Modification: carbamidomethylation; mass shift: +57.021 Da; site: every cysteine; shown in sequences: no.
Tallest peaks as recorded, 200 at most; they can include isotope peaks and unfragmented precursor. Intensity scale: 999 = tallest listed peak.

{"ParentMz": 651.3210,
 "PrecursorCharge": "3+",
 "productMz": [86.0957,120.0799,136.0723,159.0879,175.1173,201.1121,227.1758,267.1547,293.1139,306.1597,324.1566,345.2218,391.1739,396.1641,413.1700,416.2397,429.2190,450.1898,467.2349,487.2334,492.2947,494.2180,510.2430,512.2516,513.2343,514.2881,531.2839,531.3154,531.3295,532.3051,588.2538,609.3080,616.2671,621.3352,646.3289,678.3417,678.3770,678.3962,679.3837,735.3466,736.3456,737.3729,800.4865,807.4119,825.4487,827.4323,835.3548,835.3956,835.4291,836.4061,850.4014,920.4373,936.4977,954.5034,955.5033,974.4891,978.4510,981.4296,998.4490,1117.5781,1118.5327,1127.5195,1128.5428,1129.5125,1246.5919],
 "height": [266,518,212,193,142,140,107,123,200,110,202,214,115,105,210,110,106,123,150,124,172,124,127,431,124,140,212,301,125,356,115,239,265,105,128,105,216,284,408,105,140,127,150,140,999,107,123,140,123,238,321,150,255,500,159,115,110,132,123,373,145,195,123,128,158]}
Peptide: VPNSNPPEYEFFWGLR (very strong)
Mods: none
Formula: C93H126N22O25
Calculated mass: 1950.9264 Da
Error: +7.5 ppm
Explained intensity: 42%
Bonds covered: 10 of 15
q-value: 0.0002
Species: Homo sapiens
Neutral mass: 1950.941 Da
Residues the ladder does not order: V1-N5, G14-L15
Fragment assignments: [(825.4487, "y6"), (120.0799, "imm(F)"), (954.5034, "y7"), (512.2516, "b5"), (531.3154, "y4"), (86.0957, "imm(L/I)"), (616.2671, "int. PPEYE"), (609.3080, "b6"), (678.3770, "y5"), (345.2218, "y3"), (324.1566, "int. PPE"), (1127.5195, "b10"), (955.5033, "y7 13C"), (1246.5919, "y9"), (175.1173, "y1"), (514.2881, "y4-NH3"), (835.3956, "b8"), (981.4296, "b9-NH3"), (998.4490, "b9")]

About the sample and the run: Species sampled: Homo sapiens. Protease for the digest: trypsin. Measurements were performed with TripleTOF 5600 as the instrument.